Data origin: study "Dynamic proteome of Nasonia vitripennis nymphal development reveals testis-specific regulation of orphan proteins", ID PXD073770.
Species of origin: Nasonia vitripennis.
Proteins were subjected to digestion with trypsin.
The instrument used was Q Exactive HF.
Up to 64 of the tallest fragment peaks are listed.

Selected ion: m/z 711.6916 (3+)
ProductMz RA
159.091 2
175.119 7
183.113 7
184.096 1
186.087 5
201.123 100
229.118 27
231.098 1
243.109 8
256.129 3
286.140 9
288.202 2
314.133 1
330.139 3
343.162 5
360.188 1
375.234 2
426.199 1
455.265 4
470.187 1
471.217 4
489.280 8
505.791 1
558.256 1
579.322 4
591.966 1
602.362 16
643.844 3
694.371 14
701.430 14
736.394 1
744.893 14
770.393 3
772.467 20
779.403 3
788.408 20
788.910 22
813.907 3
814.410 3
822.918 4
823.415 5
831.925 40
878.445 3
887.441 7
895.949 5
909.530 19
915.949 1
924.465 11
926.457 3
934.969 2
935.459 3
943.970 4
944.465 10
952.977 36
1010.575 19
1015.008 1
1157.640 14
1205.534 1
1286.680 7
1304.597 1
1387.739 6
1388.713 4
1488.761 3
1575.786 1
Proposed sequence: DLGGQSSTTEFTHAVINSLR
Confidence: 0.99
Modified residues: none | Molecular formula: C90H145N27O33 | Mass error: +1.5 ppm | Share of listed intensity explained: 91% | Bonds covered: 18 of 19 | Neutral mass: 2132.053 Da
What each peak is: 175.119 -> y_1+ | 288.202 -> y_2+ | 375.234 -> y_3+ | 489.280 -> y_4+ | 602.362 -> y_5+ | 701.430 -> y_6+ | 772.467 -> y_7+ | 909.530 -> y_8+ | 455.265 -> y_8++ | 1010.575 -> y_9+ | 505.791 -> y_9++ | 1157.640 -> y_10+ | 579.322 -> y_10++ | 1286.680 -> y_11+ | 643.844 -> y_11++ | 1387.739 -> y_12+ | 694.371 -> y_12++ | 744.893 -> y_13++ | 788.408 -> y_14++ | 831.925 -> y_15++ | 895.949 -> y_16++ | 924.465 -> y_17++ | 952.977 -> y_18++ | 229.118 -> b_2+ | 286.140 -> b_3+ | 343.162 -> b_4+ | 471.217 -> b_5+ | 558.256 -> b_6+ | 779.403 -> y_14-H2O++ | 822.918 -> y_15-H2O++ | 823.415 -> y_15-NH3++ | 887.441 -> y_16-NH3++ | 915.949 -> y_17-NH3++ | 943.970 -> y_18-H2O++ | 944.465 -> y_18-NH3++ | 201.123 -> a_2+ | 186.087 -> internal GQ | 231.098 -> internal TE | 243.109 -> internal GGQ | 330.139 -> internal GGQS | 788.910 -> y_14++ isotope